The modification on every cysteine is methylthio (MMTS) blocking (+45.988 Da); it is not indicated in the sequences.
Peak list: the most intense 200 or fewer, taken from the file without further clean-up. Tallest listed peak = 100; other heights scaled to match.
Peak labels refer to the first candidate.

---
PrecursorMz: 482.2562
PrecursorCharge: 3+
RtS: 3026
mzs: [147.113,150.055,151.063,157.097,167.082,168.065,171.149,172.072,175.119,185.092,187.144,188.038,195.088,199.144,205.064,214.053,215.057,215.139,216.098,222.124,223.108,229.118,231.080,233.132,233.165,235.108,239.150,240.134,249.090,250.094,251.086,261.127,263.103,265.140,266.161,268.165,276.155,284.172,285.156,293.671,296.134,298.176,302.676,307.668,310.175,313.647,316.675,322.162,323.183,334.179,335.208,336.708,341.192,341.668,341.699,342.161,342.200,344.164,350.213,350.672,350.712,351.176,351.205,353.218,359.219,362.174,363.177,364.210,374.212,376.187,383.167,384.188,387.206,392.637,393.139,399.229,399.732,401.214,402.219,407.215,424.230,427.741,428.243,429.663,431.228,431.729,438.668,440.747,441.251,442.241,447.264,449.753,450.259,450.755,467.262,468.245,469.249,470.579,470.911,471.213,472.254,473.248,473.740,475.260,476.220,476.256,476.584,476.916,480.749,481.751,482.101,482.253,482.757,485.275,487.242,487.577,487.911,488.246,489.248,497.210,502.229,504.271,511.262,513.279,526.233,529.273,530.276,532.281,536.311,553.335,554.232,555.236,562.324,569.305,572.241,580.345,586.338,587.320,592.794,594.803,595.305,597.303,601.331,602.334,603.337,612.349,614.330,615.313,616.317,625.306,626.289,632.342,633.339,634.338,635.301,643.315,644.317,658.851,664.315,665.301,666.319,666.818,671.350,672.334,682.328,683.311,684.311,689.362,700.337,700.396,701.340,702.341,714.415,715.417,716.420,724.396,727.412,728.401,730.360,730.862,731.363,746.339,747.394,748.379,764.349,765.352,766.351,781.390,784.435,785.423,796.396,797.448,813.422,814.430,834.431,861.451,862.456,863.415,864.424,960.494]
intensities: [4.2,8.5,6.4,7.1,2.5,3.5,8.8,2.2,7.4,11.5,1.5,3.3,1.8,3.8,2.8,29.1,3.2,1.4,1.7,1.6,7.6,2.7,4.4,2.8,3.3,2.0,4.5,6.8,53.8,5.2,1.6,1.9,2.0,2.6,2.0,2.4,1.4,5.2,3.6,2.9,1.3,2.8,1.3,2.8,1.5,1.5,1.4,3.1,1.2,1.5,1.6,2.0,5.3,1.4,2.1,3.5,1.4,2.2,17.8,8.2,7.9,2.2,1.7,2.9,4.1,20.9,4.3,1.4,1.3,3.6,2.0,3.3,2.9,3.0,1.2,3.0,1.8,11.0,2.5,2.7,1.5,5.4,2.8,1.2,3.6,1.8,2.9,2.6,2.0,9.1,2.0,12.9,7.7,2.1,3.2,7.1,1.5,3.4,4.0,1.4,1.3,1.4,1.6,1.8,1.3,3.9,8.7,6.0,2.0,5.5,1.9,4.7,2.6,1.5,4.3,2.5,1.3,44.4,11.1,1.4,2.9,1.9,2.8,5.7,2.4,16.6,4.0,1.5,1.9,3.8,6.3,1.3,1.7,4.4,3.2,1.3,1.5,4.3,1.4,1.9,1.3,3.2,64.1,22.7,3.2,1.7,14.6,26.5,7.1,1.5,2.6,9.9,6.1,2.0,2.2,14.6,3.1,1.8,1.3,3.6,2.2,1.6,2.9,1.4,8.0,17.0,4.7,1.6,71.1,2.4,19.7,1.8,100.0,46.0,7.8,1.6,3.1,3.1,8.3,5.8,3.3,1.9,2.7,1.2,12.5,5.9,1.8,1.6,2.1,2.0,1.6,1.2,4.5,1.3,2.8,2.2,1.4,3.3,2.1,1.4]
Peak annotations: 147.113 y1 +K; 284.172 y2 +H; 341.192 y3 +G; 442.241 y4 +T; 529.273 y5 +S; 265.140 y5++; 643.315 y6 +N; 322.162 y6++; 700.337 y7 +G; 350.672 y7++; 813.422 y8 +I; 407.215 y8++; 960.494 y9 +F; 594.803 y11++ +LD; 658.851 y12++ +K; 485.275 b4; 632.342 b5 +F; 316.675 b5++; 266.161 y2-H2O; 323.183 y3-H2O; 424.230 y4-H2O; 511.262 y5-H2O; 625.306 y6-H2O; 626.289 y6-NH3; 313.647 y6-NH3++; 682.328 y7-H2O; 683.311 y7-NH3; 341.668 y7-H2O++; 342.161 y7-NH3++; 796.396 y8-NH3; 239.150 b2-H2O; 240.134 b2-NH3; 353.218 b3-NH3; 467.262 b4-H2O; 468.245 b4-NH3; 614.330 b5-H2O; 615.313 b5-NH3; 307.668 b5-H2O++; 727.412 b6-H2O; 728.401 b6-NH3; 364.210 b6-H2O++; 784.435 b7-H2O; 785.423 b7-NH3; 476.256 parent-H2O+++; 476.584 parent-NH3+++; 285.156 int(IGN); 296.134 int(TGH); 376.187 int(LDF); 383.167 int(STGH); 351.176 y7++ isotope; 469.249 b4-NH3 isotope; 476.916 parent-NH3+++ isotope; 530.276 y5 isotope; 595.305 y11++ isotope; 616.317 b5-NH3 isotope; 644.317 y6 isotope; 684.311 y7-NH3 isotope; 701.340 y7 isotope; 702.341 y7 2nd isotope; 814.430 y8 isotope
Peptide candidates:
#1 QKLDFIGNSTGHK - confident, 99%
Modified residues: none
Chemical formula: C63H101N19O20
Share of listed intensity explained: 31%
Bond coverage: 11 of 12
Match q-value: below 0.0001
Source protein: Proliferation marker protein Ki-67 (Mki67, E9PVX6)
Position in protein: 1887-1899
Taxon: Mus musculus
Order taken from the database: L3-D4
Probably mixed in: TM(+15.99)IISPER, 2+, precursor 481.75. Ions: 175.119 y1; 249.090 b2; 362.174 b3; 401.214 y3; 475.260 b4; 488.246 y4; 601.331 y5; 714.415 y6; 861.451 y7

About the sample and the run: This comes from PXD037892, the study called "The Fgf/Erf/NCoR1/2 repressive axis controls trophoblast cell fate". organism=Mus musculus. Recorded for this sample: strain: TSGFP trophoblast stem cell line; material: trophoblast stem cells; genotype: Tbl1x-3xFlag overexpression; treatment: PD0325901; dose: 3 µM; extract: anti-FLAG co-immunoprecipitation of nuclear extract, on-bead digest; method: Orbitrap Fusion Lumos. The proteins underwent trypsin digestion. The method of fragmentation was HCD.